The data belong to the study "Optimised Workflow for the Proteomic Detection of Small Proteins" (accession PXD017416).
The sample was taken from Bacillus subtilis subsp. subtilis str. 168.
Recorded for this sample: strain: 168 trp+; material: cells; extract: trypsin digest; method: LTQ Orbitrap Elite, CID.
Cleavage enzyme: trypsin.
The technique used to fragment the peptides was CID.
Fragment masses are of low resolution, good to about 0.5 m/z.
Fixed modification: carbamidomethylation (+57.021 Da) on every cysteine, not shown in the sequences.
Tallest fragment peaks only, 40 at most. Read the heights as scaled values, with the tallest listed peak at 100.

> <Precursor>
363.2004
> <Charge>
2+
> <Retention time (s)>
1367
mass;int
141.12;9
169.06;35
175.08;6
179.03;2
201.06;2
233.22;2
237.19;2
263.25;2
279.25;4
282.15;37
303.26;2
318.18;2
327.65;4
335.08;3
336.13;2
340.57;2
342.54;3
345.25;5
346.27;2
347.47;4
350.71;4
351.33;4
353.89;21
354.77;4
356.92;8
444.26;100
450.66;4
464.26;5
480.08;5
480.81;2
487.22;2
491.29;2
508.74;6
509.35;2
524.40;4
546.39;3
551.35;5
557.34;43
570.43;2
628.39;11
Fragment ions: a2 141.12 | b2 169.06 | y1 175.08 | y5²⁺ 279.25 | b3 282.15 | precursor-H2O²⁺ 353.89 | y4 444.26 | b6 551.35 | y5 557.34 | y6 628.39
ID: PALPGDR
P(correct): 0.99
Formula: C31H52N10O10 | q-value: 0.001 | Protein match: Surfactin synthase subunit 2 (srfAB, Q04747) | Protein positions: 547-553 | Protein's organism: Bacillus subtilis | Measured neutral mass: 724.386 Da | Peptide ends: one end was not made by the enzyme